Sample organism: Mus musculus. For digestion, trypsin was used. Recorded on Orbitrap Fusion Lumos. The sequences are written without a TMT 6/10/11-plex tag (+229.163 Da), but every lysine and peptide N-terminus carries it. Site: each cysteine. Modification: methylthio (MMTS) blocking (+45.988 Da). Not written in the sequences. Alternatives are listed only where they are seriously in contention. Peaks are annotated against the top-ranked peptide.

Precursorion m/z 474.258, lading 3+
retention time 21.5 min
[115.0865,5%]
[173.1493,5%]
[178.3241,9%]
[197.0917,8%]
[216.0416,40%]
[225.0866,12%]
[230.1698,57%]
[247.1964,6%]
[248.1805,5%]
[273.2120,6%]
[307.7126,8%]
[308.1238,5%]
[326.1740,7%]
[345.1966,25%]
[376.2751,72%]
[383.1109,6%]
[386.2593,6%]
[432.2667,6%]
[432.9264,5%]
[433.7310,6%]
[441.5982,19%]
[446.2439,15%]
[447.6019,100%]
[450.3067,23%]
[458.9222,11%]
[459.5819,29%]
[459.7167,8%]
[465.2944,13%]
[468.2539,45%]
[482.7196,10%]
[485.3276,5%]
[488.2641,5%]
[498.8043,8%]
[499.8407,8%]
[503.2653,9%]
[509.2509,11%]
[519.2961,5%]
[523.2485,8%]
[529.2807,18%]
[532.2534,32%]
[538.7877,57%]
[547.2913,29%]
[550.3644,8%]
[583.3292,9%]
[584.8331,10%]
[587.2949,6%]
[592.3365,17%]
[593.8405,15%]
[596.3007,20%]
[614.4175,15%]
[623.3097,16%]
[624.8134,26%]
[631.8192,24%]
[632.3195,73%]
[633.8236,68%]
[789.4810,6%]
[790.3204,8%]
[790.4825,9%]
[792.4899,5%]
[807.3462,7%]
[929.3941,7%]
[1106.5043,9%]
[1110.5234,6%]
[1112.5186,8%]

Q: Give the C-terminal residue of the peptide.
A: Lysine [K].

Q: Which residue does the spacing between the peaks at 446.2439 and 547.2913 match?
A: Between the peaks lies a gap of 101.0474, matching threonine (T), for which the residue mass is 101.0477.

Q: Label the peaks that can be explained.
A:
y1 +K: 376.2751
y5²⁺: 488.2641
y6²⁺ +T: 538.7877
b1 +D: 345.1966
b2 +T: 446.2439
b3 +T: 547.2913
b4 +Y[+79.9663]: 790.3204
b6²⁺ +RV: 523.2485
y3-NH3: 614.4175
y3-NH3²⁺: 307.7126
b3-H2O: 529.2807
b5-NH3: 929.3941
a3: 519.2961
precursor-H3PO4³⁺: 441.5982
precursor-H2O³⁺: 468.2539
imm Y(ph): 216.0416
cleaved tag: 230.1698

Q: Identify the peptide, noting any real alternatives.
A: {"DTTY[+79.9663]RVK": "99%"}

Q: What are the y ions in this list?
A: y1, y5 and y6.